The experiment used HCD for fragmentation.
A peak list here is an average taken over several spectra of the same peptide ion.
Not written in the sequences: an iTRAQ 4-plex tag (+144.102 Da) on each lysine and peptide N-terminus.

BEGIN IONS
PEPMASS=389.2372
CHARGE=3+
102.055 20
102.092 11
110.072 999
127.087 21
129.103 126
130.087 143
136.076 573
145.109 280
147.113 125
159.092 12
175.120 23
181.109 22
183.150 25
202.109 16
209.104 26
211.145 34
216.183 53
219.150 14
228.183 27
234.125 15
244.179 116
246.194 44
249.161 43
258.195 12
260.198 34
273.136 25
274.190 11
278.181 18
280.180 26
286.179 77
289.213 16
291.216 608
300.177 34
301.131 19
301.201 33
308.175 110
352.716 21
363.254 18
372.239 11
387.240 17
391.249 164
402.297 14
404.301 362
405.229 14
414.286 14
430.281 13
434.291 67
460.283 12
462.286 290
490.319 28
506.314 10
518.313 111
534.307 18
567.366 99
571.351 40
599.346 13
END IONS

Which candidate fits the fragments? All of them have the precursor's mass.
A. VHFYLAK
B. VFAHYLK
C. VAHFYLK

(B)

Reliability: very strong
Assignments:
immonium H 110.07
immonium Y 136.08
intact tag 145.11
internal AH-CO 181.11
internal AH 209.10
a1 216.18
b1 244.18
internal HY-CO 273.14
y1-NH3 274.19
y1 291.22
b4++ 300.18
internal HY 301.13
y4++ 352.72
a2 363.25
b2 391.25
y2 404.30
a3 434.29
b3 462.29
y3 567.37
a4 571.35
b4 599.35